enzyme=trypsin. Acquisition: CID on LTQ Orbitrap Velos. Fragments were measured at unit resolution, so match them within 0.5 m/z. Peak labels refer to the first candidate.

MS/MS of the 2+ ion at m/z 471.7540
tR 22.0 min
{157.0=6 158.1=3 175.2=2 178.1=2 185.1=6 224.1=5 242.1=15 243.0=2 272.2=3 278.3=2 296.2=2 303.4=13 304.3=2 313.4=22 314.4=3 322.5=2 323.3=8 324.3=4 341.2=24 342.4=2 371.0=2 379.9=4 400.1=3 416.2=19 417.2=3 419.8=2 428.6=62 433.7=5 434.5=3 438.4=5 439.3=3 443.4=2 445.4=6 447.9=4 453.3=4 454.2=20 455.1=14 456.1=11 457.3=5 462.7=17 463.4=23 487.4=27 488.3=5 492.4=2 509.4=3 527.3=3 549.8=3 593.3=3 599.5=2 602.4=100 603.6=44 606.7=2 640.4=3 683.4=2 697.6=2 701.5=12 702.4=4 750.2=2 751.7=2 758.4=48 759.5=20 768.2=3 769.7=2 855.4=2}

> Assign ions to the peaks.
* 175.2 = y1
* 303.4 = y2
* 416.2 = y3
* 487.4 = y4
* 602.4 = y5
* 701.5 = y6
* 758.4 = y7
* 428.6 = y8^2+
* 185.1 = b2
* 242.1 = b3
* 341.2 = b4
* 527.3 = b6
* 640.4 = b7
* 224.1 = b3-18
* 323.3 = b4-18
* 509.4 = b6-18
* 462.7 = precursor-18^2+
* 417.2 = y3 13C
* 488.3 = y4 13C
* 603.6 = y5 13C
* 702.4 = y6 13C
* 759.5 = y7 13C

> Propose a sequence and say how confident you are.
SPGVDALQR
Conf.: confident, 99%

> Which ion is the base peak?
m/z 602.4: y5, the last 5 residues (DALQR), charge 1+.